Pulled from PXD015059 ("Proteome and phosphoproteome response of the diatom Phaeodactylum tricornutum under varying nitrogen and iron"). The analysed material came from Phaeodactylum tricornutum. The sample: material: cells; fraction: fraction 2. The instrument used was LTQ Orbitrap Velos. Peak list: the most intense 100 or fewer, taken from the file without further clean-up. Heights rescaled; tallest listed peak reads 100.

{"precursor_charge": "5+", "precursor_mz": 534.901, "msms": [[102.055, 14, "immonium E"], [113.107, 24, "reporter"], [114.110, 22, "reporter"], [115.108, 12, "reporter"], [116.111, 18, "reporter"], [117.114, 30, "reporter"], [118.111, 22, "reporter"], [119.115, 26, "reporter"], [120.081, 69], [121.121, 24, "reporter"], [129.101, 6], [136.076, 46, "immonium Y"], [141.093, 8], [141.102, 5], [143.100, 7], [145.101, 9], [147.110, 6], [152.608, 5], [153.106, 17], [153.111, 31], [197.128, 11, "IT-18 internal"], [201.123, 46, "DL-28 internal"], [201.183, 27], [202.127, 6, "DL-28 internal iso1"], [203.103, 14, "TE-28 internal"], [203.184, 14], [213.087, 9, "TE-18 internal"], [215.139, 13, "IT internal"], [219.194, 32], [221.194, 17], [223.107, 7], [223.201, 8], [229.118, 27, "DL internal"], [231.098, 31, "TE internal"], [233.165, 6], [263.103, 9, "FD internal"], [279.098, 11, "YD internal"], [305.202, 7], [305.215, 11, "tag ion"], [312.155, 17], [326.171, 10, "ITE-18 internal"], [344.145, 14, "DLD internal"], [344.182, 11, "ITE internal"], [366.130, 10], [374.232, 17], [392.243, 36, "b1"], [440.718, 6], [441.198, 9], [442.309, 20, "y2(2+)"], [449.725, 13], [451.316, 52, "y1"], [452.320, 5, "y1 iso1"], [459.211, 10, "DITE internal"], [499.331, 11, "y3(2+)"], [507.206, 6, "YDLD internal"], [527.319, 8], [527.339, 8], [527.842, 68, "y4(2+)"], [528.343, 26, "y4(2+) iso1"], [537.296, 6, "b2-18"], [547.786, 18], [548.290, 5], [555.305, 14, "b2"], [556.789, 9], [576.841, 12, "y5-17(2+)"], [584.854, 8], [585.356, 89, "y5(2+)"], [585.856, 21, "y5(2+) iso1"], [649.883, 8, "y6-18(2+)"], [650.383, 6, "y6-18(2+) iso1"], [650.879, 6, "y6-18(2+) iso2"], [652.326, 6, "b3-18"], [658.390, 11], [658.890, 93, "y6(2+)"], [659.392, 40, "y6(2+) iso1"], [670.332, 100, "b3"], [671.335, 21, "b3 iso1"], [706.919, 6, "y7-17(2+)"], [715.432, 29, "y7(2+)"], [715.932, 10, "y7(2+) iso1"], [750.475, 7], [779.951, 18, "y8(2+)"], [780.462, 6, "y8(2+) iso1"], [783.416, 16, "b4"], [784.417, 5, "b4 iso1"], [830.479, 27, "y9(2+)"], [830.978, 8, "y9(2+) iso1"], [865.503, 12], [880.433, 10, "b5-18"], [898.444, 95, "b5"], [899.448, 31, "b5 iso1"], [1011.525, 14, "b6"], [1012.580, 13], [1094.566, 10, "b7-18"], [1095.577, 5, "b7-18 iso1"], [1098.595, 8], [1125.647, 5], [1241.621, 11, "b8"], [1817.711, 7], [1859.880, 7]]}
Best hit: (itraq8)-SYDLDITEIFDGNK(itraq8)K(itraq8) 0.99
PTMs: an iTRAQ 8-plex tag on the N-terminus, an iTRAQ 8-plex tag on K14 and an iTRAQ 8-plex tag on K15 | Formula: C99[13C]21H192N27[15N]3O37 | Theoretical neutral mass: 2669.4680 Da | Backbone bonds with an ion: 14 of 14 | Precursor neutral mass: 2669.469 Da | Order not fixed by the main ion series: none